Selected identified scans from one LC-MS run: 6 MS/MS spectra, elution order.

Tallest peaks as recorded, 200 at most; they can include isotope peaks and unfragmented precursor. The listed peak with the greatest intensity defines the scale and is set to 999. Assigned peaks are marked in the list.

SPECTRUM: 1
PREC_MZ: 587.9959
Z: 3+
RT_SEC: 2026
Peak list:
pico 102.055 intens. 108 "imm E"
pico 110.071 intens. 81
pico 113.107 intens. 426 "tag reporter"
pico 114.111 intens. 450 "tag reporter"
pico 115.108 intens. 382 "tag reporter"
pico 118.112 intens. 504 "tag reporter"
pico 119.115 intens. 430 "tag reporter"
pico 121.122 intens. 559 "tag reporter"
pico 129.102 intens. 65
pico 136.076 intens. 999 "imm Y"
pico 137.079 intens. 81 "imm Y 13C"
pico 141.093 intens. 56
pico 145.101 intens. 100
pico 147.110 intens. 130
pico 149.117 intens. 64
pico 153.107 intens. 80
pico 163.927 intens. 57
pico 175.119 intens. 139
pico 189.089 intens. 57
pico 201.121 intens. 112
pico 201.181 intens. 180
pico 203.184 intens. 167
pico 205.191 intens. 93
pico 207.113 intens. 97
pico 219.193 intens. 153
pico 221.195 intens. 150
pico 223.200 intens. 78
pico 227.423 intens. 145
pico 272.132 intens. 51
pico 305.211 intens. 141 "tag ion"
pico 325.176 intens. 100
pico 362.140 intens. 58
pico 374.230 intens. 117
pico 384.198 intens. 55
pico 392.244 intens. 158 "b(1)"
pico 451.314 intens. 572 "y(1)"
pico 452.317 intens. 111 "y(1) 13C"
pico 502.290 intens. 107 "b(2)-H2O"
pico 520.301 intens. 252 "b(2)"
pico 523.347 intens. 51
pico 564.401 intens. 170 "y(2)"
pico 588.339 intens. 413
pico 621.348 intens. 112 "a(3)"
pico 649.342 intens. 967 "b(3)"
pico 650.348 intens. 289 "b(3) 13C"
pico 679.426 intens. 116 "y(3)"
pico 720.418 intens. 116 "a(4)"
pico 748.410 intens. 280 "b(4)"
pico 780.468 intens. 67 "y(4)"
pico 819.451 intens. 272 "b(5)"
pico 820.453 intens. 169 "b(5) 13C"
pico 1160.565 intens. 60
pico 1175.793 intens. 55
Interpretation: (+304.21)-SQEVAYTDIK(+304.21) [99%]
Modifications: an iTRAQ 8-plex tag on the N-terminus and an iTRAQ 8-plex tag on K10; Elemental formula: C64[13C]14H128N18[15N]2O25; Error: -6.3 ppm

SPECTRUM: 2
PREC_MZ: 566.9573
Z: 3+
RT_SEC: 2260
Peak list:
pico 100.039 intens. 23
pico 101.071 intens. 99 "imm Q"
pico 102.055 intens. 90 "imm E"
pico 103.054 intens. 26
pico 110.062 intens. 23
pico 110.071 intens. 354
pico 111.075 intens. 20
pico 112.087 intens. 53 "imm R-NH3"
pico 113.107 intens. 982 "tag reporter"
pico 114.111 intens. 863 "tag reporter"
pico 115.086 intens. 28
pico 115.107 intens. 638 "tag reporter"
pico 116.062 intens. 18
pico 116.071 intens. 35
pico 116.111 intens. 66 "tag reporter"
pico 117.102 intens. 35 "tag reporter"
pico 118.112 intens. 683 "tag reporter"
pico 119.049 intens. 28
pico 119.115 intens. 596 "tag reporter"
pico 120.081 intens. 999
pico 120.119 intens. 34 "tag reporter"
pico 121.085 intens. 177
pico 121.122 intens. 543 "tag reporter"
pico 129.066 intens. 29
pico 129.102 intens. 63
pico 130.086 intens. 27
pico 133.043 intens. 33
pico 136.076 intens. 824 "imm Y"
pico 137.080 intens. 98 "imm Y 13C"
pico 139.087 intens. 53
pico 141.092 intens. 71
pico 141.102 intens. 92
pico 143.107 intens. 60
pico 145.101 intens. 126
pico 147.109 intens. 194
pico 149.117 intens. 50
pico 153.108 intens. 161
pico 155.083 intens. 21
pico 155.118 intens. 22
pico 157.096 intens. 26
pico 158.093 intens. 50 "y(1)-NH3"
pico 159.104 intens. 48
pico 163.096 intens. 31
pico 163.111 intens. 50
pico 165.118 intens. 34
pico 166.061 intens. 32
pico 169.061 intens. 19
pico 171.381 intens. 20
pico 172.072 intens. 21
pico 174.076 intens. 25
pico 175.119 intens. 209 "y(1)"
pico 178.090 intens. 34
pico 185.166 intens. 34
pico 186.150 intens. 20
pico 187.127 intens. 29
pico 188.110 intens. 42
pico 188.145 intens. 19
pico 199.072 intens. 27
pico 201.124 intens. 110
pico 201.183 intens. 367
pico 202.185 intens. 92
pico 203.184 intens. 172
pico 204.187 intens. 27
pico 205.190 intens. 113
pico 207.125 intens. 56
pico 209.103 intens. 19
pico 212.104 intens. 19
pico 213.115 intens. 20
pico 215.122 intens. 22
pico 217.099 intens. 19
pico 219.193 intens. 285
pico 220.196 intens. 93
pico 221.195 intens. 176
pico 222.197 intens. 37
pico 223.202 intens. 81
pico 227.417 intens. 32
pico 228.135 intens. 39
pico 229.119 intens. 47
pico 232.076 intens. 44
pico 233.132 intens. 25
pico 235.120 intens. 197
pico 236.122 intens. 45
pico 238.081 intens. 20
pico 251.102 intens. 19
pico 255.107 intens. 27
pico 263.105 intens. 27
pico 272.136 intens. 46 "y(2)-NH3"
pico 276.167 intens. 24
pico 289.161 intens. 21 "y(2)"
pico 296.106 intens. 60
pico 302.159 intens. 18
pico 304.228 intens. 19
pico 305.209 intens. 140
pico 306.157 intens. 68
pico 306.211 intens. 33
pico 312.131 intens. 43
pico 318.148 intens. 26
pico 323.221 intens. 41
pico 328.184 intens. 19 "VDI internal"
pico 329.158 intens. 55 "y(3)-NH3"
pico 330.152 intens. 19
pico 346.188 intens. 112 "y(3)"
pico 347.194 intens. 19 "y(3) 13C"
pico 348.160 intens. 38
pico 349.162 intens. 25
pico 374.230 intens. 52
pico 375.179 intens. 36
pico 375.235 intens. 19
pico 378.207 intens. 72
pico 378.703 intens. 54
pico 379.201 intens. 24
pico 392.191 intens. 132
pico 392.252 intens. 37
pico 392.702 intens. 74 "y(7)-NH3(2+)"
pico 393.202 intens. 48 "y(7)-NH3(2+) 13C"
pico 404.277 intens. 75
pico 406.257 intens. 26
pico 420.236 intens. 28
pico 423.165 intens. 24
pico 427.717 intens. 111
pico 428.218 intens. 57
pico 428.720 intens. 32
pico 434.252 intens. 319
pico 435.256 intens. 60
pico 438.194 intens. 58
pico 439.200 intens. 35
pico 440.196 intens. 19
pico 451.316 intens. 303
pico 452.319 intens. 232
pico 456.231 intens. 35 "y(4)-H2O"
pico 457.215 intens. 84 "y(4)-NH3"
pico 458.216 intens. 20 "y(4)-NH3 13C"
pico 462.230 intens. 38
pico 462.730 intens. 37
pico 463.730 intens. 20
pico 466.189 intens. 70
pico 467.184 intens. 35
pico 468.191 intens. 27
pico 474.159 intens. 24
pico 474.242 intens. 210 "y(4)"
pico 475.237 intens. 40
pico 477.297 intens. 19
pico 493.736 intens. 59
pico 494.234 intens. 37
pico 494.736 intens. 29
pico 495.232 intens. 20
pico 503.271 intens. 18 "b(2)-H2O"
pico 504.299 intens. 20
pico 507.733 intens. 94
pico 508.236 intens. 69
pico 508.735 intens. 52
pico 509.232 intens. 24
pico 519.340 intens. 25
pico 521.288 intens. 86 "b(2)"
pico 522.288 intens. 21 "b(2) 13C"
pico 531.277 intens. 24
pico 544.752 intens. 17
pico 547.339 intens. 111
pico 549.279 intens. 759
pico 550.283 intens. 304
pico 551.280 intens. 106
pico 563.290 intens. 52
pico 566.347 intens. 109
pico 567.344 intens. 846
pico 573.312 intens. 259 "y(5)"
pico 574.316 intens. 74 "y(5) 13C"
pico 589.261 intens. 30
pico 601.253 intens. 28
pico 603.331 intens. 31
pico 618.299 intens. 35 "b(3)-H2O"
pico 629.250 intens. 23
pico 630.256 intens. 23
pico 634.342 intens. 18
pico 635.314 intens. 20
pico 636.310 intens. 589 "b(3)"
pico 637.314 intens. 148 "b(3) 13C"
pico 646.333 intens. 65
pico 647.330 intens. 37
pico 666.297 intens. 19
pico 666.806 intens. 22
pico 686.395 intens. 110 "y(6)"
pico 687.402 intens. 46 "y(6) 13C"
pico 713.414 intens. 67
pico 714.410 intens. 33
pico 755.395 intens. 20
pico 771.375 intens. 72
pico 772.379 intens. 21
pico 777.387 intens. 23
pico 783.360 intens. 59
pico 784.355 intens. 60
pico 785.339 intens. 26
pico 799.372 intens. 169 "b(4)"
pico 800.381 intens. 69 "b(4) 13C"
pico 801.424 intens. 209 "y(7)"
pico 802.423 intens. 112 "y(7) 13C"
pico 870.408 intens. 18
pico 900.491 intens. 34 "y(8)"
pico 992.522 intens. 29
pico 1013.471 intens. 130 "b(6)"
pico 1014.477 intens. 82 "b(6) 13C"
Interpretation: (+304.21)-SEDYVDIVQGNR [99%]
Modifications: an iTRAQ 8-plex tag on the N-terminus; Elemental formula: C65[13C]7H115N20[15N]O26; Error: -1.6 ppm

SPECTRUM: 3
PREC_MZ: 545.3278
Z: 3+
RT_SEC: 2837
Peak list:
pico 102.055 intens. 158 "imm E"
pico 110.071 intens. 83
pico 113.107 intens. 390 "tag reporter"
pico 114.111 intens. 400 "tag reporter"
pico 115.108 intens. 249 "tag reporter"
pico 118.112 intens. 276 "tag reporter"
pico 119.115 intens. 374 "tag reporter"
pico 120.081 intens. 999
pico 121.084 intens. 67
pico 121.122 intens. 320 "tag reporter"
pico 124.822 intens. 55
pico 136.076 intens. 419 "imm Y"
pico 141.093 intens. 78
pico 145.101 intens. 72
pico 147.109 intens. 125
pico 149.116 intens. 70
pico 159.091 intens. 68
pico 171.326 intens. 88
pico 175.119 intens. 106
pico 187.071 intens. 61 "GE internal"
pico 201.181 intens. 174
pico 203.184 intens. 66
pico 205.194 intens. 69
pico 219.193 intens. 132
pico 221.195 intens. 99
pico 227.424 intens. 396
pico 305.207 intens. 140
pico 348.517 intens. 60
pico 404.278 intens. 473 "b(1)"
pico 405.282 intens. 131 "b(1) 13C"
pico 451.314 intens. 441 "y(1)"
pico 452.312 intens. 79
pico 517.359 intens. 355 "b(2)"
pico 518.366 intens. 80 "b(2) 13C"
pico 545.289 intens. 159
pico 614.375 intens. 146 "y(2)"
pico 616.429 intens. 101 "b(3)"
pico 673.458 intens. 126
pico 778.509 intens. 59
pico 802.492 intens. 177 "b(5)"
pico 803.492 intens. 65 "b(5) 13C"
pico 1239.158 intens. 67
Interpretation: (+304.21)-VLVGEFAYK(+304.21) [99%]
Modifications: an iTRAQ 8-plex tag on the N-terminus and an iTRAQ 8-plex tag on K9; Elemental formula: C64[13C]14H124N16[15N]2O19; Error: -5.2 ppm

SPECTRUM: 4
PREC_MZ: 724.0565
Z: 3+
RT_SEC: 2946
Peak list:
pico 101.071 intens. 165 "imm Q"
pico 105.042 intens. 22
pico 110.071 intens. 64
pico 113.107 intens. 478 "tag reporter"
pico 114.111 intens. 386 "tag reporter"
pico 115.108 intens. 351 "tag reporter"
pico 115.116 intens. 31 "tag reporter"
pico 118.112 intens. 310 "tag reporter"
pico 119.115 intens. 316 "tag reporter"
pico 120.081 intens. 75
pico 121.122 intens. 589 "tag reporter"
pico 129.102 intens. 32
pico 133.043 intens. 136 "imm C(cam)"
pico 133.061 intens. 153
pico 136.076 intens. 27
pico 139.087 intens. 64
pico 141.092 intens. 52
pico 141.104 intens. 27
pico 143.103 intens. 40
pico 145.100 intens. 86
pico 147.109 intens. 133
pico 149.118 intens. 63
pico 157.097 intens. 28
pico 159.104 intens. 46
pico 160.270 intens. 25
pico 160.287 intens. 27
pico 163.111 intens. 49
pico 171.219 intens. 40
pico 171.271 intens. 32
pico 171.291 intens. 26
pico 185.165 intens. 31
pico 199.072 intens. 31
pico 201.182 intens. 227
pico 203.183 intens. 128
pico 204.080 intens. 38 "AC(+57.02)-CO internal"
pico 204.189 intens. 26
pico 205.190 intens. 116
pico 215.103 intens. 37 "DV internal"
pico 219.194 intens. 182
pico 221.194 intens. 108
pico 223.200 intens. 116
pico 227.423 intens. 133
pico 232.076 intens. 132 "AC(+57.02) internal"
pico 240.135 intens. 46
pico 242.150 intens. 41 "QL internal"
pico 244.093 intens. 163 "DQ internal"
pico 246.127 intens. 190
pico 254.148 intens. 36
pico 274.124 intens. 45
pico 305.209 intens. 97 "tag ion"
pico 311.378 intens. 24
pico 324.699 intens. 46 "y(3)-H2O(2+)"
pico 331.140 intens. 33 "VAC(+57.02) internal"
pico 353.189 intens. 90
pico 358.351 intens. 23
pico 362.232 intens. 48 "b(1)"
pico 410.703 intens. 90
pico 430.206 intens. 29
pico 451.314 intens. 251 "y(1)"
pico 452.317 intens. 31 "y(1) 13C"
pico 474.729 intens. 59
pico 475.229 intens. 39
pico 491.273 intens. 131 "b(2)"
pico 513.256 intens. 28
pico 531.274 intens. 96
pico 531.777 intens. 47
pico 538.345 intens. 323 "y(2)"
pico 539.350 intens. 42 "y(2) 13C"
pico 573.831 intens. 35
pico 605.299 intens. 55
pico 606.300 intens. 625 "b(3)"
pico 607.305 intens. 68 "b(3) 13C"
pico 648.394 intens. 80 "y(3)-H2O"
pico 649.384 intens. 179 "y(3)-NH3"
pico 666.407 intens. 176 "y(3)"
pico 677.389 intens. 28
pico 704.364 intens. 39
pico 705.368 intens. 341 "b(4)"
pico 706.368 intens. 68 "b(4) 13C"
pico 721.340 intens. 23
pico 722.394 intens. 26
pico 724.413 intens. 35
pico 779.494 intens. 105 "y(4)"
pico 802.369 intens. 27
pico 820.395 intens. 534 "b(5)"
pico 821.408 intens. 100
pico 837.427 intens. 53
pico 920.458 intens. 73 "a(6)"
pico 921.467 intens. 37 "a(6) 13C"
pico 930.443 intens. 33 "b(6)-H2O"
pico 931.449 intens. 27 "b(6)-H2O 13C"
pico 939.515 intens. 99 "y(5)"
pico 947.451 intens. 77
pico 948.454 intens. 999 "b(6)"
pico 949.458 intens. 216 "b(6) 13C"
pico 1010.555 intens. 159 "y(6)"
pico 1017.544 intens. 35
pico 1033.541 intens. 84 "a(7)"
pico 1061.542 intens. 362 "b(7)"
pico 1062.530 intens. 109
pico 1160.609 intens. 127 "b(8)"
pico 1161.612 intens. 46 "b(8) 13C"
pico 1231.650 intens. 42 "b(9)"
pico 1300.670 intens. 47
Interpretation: (+304.21)-GEDVDQLVAC(+57.02)IQSK(+304.21) [99%]
Modifications: an iTRAQ 8-plex tag on the N-terminus, carbamidomethylation on C10 and an iTRAQ 8-plex tag on K14; Elemental formula: C78[13C]14H156N24[15N]2O31S; Error: -3.9 ppm

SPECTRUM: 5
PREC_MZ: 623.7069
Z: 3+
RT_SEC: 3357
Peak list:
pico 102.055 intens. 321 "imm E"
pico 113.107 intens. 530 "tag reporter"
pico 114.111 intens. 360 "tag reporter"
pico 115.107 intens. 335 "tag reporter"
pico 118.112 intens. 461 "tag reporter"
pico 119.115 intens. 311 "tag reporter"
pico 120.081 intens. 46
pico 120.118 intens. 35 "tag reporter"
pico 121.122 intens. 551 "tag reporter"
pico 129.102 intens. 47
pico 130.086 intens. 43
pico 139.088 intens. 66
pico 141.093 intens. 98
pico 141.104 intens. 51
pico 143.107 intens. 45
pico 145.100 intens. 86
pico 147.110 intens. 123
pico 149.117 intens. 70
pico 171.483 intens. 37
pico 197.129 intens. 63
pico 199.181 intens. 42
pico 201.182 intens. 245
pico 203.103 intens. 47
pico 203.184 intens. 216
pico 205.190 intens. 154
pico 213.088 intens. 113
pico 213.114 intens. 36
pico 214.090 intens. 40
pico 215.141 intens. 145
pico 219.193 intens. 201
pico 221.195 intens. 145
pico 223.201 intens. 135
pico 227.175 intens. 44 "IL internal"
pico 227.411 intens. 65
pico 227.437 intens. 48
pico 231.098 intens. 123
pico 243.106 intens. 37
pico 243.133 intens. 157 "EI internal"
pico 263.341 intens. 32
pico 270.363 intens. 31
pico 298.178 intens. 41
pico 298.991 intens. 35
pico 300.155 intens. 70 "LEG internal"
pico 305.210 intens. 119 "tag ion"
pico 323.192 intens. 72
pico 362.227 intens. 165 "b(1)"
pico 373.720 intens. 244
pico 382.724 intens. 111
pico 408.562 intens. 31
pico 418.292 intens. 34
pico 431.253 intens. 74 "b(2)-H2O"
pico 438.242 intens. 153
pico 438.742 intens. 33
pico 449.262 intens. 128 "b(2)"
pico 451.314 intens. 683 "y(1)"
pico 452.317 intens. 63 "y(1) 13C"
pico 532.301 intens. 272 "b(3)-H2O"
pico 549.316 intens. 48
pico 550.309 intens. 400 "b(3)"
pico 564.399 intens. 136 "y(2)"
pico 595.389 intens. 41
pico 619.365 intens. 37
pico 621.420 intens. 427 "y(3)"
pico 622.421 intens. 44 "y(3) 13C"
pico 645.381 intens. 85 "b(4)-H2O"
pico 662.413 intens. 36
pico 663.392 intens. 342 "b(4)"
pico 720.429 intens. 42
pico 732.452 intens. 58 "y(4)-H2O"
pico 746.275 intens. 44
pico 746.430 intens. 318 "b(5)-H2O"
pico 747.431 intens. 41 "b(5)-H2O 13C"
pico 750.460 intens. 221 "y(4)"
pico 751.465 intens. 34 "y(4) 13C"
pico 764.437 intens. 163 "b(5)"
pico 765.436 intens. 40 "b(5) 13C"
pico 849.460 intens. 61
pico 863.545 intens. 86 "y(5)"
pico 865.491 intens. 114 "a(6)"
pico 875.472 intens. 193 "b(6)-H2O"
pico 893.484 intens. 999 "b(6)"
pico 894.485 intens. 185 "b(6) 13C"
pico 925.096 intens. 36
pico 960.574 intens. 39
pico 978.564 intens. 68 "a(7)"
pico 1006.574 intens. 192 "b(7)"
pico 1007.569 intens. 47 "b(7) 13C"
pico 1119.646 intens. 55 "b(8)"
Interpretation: (+304.21)-GSTLTEILEGLK(+304.21) [99%]
Modifications: an iTRAQ 8-plex tag on the N-terminus and an iTRAQ 8-plex tag on K12; Elemental formula: C69[13C]14H145N19[15N]2O26; Error: -4.9 ppm

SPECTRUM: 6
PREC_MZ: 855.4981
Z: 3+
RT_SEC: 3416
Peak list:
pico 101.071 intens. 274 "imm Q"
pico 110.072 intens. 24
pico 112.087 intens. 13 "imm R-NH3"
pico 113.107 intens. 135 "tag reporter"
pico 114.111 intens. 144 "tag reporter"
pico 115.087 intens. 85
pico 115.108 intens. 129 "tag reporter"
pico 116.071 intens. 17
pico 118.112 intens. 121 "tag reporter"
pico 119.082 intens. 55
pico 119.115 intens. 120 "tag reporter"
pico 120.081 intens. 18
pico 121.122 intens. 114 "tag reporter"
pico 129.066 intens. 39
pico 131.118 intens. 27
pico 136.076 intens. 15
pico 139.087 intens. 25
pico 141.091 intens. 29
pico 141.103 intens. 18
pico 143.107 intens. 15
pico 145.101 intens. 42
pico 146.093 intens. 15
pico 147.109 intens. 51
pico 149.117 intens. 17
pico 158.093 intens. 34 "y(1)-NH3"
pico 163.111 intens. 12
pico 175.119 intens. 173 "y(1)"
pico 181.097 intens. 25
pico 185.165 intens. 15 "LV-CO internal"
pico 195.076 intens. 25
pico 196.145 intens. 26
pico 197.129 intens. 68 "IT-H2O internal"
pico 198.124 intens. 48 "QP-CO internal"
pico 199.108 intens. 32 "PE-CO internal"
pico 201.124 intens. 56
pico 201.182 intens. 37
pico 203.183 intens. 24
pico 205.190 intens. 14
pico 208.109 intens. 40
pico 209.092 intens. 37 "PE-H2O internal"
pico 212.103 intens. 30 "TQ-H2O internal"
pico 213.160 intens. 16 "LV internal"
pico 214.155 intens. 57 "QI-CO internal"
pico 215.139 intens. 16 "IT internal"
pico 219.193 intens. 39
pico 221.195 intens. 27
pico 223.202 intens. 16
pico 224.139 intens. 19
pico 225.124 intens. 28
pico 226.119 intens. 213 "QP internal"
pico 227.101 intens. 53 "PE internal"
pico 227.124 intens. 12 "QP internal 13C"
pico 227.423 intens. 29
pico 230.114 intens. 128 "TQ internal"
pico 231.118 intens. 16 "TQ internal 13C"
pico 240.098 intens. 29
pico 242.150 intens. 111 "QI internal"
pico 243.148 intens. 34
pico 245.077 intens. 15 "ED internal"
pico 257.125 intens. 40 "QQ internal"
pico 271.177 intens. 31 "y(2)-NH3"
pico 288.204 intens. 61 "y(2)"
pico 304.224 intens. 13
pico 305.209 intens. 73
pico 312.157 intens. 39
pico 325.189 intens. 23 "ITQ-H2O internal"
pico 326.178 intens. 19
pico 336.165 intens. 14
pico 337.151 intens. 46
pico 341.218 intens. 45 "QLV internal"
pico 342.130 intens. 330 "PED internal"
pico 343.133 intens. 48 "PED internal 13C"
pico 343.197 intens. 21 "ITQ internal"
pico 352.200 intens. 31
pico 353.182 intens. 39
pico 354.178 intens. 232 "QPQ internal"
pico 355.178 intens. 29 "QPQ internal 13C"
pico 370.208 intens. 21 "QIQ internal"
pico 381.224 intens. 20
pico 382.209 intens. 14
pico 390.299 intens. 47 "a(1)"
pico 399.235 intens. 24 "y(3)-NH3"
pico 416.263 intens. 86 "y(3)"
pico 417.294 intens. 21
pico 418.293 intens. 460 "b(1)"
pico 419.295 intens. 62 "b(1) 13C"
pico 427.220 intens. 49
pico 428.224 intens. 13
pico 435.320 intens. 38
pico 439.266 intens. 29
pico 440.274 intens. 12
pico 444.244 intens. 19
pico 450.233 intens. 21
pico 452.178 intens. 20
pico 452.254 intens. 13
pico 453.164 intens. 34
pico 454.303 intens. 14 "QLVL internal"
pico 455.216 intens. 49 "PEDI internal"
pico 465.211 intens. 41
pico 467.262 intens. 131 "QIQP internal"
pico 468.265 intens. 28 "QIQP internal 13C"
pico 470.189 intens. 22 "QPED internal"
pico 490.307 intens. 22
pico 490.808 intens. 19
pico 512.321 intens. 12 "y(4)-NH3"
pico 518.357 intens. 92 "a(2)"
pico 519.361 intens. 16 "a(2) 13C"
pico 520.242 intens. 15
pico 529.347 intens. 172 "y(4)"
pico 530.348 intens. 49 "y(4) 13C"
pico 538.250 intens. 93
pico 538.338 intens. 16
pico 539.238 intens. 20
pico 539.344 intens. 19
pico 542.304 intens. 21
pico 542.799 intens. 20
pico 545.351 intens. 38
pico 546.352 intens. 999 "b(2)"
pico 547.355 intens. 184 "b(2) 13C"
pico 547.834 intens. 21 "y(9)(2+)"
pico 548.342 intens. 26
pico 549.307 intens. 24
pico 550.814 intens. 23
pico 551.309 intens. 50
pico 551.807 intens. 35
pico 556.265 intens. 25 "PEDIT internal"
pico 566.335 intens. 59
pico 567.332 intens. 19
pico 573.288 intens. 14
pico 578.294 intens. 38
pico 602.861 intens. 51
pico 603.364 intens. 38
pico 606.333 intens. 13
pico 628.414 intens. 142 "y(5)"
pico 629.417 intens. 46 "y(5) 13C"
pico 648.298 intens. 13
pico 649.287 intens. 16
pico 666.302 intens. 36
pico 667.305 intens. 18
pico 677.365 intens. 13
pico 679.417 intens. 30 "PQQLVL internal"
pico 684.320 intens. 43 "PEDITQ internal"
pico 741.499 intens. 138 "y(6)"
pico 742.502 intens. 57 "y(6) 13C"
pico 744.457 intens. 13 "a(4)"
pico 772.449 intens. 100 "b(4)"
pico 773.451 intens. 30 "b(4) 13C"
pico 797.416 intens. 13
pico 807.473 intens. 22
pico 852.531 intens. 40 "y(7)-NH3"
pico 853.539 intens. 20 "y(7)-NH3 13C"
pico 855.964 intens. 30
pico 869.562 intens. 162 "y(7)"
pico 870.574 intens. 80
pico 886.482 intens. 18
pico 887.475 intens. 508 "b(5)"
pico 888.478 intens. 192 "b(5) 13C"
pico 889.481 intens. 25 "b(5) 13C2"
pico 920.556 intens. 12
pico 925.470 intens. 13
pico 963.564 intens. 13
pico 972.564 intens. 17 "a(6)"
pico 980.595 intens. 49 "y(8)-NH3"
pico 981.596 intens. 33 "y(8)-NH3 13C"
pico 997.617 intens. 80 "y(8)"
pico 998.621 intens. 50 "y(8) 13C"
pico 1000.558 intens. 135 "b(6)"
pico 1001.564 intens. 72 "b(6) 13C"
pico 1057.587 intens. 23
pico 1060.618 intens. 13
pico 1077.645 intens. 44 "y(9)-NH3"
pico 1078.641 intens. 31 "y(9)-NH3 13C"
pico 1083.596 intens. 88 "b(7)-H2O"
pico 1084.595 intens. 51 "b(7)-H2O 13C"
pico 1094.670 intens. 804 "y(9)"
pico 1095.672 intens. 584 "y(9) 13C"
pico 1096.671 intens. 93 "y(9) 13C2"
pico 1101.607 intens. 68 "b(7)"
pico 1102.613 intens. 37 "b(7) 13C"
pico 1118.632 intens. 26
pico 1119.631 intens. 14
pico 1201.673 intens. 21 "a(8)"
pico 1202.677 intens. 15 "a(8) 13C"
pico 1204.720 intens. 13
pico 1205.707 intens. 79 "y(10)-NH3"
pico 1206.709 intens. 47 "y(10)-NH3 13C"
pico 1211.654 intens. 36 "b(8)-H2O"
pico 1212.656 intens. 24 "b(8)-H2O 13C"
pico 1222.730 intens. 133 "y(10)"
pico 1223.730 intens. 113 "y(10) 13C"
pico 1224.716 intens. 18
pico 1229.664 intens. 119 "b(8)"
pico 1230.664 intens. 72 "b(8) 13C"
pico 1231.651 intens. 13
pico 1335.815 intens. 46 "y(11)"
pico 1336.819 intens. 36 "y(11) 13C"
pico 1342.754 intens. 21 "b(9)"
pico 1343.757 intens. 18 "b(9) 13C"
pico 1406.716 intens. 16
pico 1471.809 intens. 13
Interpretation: (+304.21)-LQPEDITQIQPQQLVLQLR [99%]
Modifications: an iTRAQ 8-plex tag on the N-terminus; Elemental formula: C107[13C]7H194N31[15N]O34; Error: +3.3 ppm

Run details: The sample analysed here came from Capra hircus. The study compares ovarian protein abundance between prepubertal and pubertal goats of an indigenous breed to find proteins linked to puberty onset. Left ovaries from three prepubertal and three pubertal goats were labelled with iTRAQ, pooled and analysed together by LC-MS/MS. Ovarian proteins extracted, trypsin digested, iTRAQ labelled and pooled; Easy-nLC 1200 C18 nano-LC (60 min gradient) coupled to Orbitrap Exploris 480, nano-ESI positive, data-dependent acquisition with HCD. Sample conditions: strain: Anhui white goat; material: ovary; itraq mix: prepubertal and pubertal ovaries. Digest: trypsin.